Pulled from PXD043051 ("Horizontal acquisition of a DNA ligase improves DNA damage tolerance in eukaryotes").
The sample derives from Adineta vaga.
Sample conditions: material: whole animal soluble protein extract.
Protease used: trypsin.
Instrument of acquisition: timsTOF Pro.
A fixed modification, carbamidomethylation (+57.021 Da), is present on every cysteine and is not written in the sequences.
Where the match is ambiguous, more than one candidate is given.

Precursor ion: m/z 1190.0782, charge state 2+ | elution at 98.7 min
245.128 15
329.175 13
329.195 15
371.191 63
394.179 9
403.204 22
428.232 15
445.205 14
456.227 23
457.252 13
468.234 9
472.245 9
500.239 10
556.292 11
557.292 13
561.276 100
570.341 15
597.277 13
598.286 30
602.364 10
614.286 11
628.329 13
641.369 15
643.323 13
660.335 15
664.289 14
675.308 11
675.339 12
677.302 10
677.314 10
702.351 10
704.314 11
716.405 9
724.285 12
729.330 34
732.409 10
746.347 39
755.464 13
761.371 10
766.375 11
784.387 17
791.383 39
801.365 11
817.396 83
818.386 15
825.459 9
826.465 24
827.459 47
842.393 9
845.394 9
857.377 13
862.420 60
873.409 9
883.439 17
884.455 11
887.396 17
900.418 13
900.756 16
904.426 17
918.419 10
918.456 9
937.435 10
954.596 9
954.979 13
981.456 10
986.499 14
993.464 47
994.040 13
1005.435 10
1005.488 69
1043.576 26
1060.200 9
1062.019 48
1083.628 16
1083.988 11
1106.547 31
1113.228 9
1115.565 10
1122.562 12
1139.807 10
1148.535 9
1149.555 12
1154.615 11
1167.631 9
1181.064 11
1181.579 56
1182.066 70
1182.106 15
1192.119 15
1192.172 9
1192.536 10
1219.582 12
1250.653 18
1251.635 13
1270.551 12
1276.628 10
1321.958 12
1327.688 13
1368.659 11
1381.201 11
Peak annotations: 403.204 = y4; 561.276 = y6 +SA; 660.335 = y7 +V; 791.383 = y8 +M; 862.420 = y9 +A; 993.464 = y10 +M; 1106.547 = y11 +I; 598.286 = b5; 643.323 = y7-NH3; 845.394 = y9-NH3; 1368.659 = b12-H2O; 1181.064 = precursor-H2O(2+)
Assignment: (pyro)-QELPFM(ox)ATENIIMAMVSAGGNR (90%)
Modifications: cyclisation to pyroglutamate on the N-terminus and oxidation on M6
Formula: C101H163N27O33S3
Precursor error: +14.7 ppm
Matched intensity: 21%
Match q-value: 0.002
Observed mass: 2378.142 Da
Stretches of unproven order: Q1-F5, M6-I11, S17-A18, G19-R22